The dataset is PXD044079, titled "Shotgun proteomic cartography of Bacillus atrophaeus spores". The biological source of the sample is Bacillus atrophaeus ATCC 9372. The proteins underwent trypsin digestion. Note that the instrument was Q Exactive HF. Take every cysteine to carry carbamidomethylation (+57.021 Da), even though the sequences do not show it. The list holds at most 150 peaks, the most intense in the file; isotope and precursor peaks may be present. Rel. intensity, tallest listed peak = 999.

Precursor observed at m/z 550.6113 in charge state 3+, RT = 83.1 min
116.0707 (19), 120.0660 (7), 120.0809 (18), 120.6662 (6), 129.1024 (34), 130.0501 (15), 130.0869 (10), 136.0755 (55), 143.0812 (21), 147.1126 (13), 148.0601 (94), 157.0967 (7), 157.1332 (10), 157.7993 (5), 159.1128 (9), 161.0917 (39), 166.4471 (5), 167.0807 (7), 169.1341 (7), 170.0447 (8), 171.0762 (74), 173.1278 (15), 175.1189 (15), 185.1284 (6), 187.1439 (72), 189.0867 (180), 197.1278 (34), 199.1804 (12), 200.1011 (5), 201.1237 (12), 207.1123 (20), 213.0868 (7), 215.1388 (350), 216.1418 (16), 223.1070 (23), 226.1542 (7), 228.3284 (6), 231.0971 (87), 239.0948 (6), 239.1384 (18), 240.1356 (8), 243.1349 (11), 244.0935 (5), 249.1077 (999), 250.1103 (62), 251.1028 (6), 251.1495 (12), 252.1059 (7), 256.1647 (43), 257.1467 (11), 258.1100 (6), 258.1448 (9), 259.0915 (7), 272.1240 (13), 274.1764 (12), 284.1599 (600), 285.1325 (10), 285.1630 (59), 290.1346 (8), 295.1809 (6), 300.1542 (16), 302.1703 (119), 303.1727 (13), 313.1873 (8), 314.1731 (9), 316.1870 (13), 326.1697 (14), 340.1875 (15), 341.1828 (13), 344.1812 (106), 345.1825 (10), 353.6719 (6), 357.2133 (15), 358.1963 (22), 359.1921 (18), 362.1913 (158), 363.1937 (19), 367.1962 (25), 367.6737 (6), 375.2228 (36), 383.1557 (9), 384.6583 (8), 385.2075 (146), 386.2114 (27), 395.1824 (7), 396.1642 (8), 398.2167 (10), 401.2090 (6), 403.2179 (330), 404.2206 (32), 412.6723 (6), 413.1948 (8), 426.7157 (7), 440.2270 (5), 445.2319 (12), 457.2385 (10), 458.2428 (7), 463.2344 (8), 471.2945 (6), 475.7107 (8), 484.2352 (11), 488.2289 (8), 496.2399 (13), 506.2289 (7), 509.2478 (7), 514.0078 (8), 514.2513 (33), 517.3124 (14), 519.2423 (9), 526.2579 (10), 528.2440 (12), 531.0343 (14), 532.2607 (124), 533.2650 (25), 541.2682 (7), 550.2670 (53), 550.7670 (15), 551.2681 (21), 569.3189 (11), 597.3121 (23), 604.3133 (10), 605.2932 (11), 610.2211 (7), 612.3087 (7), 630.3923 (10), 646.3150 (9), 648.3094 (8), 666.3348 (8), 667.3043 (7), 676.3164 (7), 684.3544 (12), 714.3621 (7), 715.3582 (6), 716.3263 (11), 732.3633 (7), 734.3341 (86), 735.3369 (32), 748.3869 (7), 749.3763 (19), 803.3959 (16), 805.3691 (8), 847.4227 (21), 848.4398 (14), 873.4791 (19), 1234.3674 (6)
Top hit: SPKYEEIAQFHLST
P(correct): 0.60
Measured neutral mass: 1648.812 Da
Identified fragments:
189.09	y2-H2O
302.17	y3-H2O
734.33	b6
136.08	immonium Y
735.34	b6 13C
847.42	b7
120.08	immonium F
803.40	y7
303.17	y3-H2O 13C
605.29	b5
716.33	b6-H2O
604.31	y5
457.24	y4
313.19	b3
732.36	y6
167.08	b2-H2O
120.07	y1
714.36	y6-H2O
157.10	b3++
367.67	b6++
295.18	b3-H2O